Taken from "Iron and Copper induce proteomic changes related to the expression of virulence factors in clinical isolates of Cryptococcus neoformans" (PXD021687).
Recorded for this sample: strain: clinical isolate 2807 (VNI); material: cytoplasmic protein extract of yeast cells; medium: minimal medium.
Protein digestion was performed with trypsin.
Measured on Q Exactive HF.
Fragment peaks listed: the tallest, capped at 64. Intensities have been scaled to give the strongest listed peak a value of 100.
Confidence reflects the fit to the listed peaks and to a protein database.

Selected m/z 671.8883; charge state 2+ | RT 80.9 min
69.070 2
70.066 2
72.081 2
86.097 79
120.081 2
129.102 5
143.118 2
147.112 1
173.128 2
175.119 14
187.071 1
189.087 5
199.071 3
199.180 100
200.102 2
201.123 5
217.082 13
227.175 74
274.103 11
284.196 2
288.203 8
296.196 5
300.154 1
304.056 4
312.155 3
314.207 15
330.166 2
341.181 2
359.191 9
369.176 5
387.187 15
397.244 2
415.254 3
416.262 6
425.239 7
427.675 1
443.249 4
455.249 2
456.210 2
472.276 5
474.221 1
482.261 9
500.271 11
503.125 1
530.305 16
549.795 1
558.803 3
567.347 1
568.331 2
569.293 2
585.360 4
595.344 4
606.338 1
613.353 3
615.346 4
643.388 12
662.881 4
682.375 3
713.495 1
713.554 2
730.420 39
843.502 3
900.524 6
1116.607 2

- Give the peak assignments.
  * 175.119 = y1
* 288.203 = y2
* 416.262 = y3
* 530.305 = y4
* 643.388 = y5
* 730.420 = y6
* 843.502 = y7
* 900.524 = y8
* 1116.607 = y10
* 558.803 = y10^2
* 615.346 = y11^2
* 227.175 = b2
* 314.207 = b3
* 443.249 = b4
* 500.271 = b5
* 613.353 = b6
* 549.795 = y10-18^2
* 606.338 = y11-18^2
* 296.196 = b3-18
* 425.239 = b4-18
* 482.261 = b5-18
* 595.344 = b6-18
* 682.375 = b7-18
* 199.180 = a2
* 415.254 = a4
* 472.276 = a5
* 585.360 = a6
* 662.881 = precursor-18^2
* 173.128 = internal-LS-28
* 187.071 = internal-EG
* 189.087 = internal-SE-28
* 199.071 = internal-SE-18
* 201.123 = internal-LS
* 217.082 = internal-SE
* 274.103 = internal-SEG
* 300.154 = internal-EGI
* 312.155 = internal-LSE-18
* 330.166 = internal-LSE
* 387.187 = internal-LSEG
* 86.097 = imm. L/I

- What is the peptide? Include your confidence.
  ILSEGISLNQIR
Estimated confidence: 99%

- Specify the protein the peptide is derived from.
  Peptide hydrolase (CNAG_00290, J9VIM6), residues 237 to 248.